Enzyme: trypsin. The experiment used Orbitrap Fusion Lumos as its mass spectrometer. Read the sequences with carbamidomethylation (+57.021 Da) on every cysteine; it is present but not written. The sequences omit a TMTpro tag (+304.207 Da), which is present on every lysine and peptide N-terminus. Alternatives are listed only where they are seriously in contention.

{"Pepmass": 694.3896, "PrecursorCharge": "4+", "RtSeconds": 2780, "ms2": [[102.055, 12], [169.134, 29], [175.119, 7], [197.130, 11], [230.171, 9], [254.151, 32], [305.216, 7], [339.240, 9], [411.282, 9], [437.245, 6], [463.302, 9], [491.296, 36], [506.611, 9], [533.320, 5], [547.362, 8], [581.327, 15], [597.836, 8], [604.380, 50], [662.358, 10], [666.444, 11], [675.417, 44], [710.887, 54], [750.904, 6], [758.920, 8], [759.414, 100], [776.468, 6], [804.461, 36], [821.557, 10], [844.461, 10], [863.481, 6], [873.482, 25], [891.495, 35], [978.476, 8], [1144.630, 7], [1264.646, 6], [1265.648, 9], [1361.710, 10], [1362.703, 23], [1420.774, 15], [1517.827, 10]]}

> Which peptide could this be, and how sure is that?
WLAESPVGLPPEEEDKLTR, 99%

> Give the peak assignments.
y10++ at 759.414, y9++ at 710.887, b2 at 604.380, b3 at 675.417, b4 at 804.461, b1 at 491.296, b5 at 891.495, internal-PVG at 254.151, internal-PV-CO at 169.134, b5-H2O at 873.482, y9 at 1420.774, imm(E) at 102.055, internal-PV at 197.130, y12++ at 844.461, y10 at 1517.827, y4 at 821.557, y8++ at 662.358, a1 at 463.302, y10+++ at 506.611, y4++ at 411.282, y7++ at 597.836, y1 at 175.119, whole tag at 305.216, b8 at 1144.630, y10-NH3++ at 750.904, a4 at 776.468, internal-LPPE at 437.245, y6++ at 533.320

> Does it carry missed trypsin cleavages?
Number missed: 1, directly after K16.

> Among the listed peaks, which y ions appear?
y1, y4, y6, y7, y8, y9, y10 and y12.

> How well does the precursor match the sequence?
Computed m/z 694.3860, giving +5.2 ppm error.

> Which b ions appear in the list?
b1, b2, b3, b4, b5 and b8.